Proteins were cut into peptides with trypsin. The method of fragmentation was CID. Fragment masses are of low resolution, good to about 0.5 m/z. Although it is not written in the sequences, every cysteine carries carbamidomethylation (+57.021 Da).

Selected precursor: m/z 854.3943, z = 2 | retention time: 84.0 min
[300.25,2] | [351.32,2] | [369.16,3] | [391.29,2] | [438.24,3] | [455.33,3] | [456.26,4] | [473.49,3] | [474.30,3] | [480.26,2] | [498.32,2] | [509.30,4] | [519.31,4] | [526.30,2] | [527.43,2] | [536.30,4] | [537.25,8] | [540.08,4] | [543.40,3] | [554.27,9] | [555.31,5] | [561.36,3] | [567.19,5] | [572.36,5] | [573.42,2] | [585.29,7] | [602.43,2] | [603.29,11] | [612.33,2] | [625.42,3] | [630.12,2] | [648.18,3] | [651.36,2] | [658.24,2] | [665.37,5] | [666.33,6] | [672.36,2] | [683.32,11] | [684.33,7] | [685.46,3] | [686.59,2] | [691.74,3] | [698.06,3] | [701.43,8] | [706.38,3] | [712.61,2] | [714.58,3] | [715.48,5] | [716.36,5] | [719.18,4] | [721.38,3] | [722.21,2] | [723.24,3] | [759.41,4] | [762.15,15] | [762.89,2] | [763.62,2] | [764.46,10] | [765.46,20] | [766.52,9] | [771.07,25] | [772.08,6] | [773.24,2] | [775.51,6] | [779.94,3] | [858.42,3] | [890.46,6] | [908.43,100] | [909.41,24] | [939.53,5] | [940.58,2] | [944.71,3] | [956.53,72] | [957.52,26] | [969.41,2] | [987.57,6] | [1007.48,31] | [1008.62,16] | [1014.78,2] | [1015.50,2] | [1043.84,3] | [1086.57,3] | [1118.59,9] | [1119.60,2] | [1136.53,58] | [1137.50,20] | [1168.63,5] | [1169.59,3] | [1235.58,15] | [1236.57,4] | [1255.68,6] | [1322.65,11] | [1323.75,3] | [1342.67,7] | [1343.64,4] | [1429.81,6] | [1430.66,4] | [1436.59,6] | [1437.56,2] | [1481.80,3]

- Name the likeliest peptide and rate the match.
  GTLNSVEVRPDSSSEM [99%]

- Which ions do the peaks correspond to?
  908.43 y8+ | 956.53 b9+ | 1136.53 y10+ | 1007.48 y9+ | 957.52 b9+ M+1 | 771.07 b15-H2O++ | 909.41 y8+ M+1 | 1137.50 y10+ M+1 | 1008.62 y9+ M+1 | 1235.58 y11+ | 683.32 b7-H2O+ | 1322.65 y12+ | 1118.59 y10-H2O+ | 554.27 b6-H2O+ | 701.43 b7+ | 1342.67 b13+ | 1429.81 b14+ | 890.46 y8-H2O+ | 1255.68 b12+ | 1436.59 y13+ | 939.53 b9-NH3+ | 1168.63 b11+ | 572.36 b6+ | 1430.66 b14+ M+1 | 1236.57 y11+ M+1 | 1343.64 b13+ M+1 | 456.26 b5-NH3+ | 1323.75 y12+ M+1 | 1169.59 b11+ M+1 | 369.16 b4-NH3+ | 455.33 b5-H2O+ | 1437.56 y13+ M+1 | 1119.60 y10-H2O+ M+1 | 940.58 b9-NH3+ M+1 | 573.42 b6+ M+1

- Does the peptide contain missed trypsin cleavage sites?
  None present.